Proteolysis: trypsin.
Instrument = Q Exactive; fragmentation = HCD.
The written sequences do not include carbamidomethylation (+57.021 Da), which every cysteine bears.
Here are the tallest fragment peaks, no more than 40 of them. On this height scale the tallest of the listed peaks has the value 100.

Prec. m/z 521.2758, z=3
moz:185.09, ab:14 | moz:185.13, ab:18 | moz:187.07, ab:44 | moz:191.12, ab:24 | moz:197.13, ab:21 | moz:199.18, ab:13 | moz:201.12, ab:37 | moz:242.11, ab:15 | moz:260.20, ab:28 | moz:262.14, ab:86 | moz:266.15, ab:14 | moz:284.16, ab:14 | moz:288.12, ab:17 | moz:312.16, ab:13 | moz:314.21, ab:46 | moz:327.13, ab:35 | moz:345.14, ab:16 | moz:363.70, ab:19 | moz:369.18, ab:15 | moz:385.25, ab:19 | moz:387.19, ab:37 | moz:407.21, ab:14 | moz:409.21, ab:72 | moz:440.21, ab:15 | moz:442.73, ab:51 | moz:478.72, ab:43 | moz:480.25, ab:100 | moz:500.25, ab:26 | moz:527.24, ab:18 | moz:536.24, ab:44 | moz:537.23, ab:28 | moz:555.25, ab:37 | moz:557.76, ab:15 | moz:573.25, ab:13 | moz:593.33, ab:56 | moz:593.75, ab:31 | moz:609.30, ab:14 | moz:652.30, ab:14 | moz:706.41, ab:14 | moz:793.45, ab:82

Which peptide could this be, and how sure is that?
DATGIDPVSLIAFDK
Assignment confidence: 99%

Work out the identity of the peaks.
185.13 = internal-IA; 187.07 = b2; 197.13 = internal-PV; 201.12 = internal-SL; 262.14 = y2; 266.15 = internal-PVS-H2O; 284.16 = internal-PVS; 288.12 = b3; 312.16 = internal-DPV; 314.21 = internal-SLI; 327.13 = b4-H2O; 345.14 = b4; 385.25 = internal-SLIA; 387.19 = internal-TGID; 409.21 = y3; 440.21 = b5-H2O; 480.25 = y4; 555.25 = b6-H2O; 573.25 = b6; 593.33 = y5; 652.30 = b7-H2O; 706.41 = y6; 793.45 = y7